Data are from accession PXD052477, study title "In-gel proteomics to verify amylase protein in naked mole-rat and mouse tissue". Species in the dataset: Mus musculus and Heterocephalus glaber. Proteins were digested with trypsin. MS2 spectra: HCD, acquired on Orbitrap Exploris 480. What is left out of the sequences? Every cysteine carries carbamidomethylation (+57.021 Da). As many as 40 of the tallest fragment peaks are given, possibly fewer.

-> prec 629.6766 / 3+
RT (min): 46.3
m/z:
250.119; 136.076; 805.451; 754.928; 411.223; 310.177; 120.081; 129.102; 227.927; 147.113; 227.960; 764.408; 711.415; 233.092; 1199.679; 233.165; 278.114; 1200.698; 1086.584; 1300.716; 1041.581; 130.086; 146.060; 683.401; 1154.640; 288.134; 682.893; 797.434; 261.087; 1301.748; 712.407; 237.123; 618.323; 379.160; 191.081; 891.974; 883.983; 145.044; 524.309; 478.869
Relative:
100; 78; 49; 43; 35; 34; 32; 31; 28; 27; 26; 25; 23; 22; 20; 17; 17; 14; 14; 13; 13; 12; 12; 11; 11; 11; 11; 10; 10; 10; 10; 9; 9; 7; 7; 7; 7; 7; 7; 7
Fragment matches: 120.08 = imm F, 129.10 = y1-H2O, 130.09 = y1-NH3, 136.08 = imm Y, 147.11 = y1, 250.12 = a2, 261.09 = b2-NH3, 278.11 = b2, 310.18 = y2, 379.16 = b3, 411.22 = y3, 524.31 = y4, 682.89 = y11++, 683.40 = y11++ isotope, 711.42 = y12++, 754.93 = y13++, 805.45 = y14++, 1041.58 = y8
ID: NYTSGPLLDRVFITYK (prob. 90%)
Mods: none
Molecular formula: C88H135N21O25
Monoisotopic mass: 1885.9938 Da
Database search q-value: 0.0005
Protein: Inositol oxygenase (GW7_00579, G5B2G7)
Position in protein: 16-31
Protein's organism: Heterocephalus glaber